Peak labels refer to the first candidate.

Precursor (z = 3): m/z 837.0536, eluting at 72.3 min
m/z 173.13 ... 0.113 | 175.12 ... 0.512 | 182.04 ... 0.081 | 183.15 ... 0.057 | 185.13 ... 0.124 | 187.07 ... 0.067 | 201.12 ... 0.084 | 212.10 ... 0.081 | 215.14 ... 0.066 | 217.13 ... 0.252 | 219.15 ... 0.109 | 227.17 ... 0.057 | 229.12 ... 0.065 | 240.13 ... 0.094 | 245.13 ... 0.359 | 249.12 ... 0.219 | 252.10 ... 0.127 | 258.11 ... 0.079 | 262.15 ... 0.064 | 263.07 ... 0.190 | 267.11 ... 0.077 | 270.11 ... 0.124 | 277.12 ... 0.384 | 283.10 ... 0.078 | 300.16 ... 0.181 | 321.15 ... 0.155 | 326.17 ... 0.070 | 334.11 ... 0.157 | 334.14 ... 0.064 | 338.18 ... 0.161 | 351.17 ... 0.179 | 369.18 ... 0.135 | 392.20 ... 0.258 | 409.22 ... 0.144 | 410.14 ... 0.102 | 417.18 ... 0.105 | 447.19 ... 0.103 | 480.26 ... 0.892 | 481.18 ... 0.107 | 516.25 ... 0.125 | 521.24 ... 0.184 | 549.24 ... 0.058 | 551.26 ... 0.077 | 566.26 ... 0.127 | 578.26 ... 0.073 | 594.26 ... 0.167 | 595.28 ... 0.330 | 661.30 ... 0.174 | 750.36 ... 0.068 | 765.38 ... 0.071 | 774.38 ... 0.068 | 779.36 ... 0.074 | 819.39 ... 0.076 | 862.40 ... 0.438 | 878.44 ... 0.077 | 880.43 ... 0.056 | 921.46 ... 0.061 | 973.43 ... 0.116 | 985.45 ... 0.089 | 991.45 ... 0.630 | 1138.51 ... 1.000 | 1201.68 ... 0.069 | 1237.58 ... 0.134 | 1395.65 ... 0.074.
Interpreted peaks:
- 173.13: internal TV-CO
- 175.12: y1
- 185.13: b2
- 187.07: internal AD
- 201.12: internal TV
- 217.13: internal FP-CO
- 229.12: internal ID
- 245.13: internal FP
- 249.12: internal FE-CO
- 258.11: internal DAA
- 263.07: internal DM[Oxidation]
- 277.12: internal FE
- 300.16: b3
- 321.15: y2-NH3
- 334.11: internal ADM[Oxidation]
- 334.14: internal FEG
- 338.18: y2
- 392.20: y3-NH3
- 409.22: y3
- 410.14: internal DM[Oxidation]F
- 447.19: b4
- 480.26: y4
- 481.18: internal ADM[Oxidation]F
- 521.24: internal PFFE
- 566.26: a5
- 578.26: y5-NH3
- 594.26: b5
- 595.28: y5
- 765.38: y7
- 774.38: b7-CH4SO
- 862.40: y8
- 973.43: y9-H2O
- 985.45: b8
- 991.45: y9
- 1138.51: y10
- 1237.58: y11
- 1395.65: y13
Rank 1: IADM[Oxidation]FPFFEGTVFEN[Ammonia-loss]GIDAAYR (75%)
Precursor neutral mass: 2508.139 Da

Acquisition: The digest was prepared with trypsin. Fragmented by HCD.